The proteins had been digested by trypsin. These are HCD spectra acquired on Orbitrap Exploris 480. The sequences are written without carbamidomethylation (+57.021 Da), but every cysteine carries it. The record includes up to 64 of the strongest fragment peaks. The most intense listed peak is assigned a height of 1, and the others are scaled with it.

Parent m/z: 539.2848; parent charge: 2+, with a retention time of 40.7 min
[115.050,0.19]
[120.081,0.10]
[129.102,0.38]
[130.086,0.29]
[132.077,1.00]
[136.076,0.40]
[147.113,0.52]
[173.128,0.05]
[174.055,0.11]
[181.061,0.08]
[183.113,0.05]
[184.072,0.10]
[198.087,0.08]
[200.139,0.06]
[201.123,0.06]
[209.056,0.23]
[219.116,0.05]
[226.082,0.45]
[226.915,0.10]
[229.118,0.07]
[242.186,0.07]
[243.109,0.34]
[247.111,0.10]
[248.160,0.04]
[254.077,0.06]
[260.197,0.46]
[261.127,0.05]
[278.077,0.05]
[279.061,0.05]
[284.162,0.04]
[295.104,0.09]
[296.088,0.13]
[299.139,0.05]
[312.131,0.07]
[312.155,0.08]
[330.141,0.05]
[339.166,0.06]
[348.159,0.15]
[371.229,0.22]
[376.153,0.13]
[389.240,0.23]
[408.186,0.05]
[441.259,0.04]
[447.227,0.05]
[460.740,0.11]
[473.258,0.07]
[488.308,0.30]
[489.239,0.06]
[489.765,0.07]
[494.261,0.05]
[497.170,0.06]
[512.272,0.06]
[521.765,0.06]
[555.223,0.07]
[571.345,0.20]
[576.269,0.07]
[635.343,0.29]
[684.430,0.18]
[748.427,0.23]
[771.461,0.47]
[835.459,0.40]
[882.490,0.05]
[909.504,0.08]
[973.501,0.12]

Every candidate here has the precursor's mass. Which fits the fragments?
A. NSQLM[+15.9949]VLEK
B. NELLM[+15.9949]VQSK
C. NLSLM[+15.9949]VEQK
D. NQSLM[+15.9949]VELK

NQSLM[+15.9949]VELK, labeled D. How many b and y ions does each candidate match? 6 for A, 1 for B, 1 for C and 9 for D.

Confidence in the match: 0.99
Assignments: 147.113 [y1], 771.461 [y7-64], 260.197 [y2], 226.082 [b2-17], 835.459 [y7], 129.102 [y1-18], 243.109 [b2], 488.308 [y4], 130.086 [y1-17], 635.343 [y5], 748.427 [y6], 389.240 [y3], 371.229 [y3-18], 571.345 [y5-64], 684.430 [y6-64], 348.159 [int. SLM[+15.9949]], 376.153 [int. M[+15.9949]VE], 312.131 [b3-18], 473.258 [y8-18^2], 242.186 [y2-18], 489.239 [int. LM[+15.9949]VE], 447.227 [int. SLM[+15.9949]V], 330.141 [b3]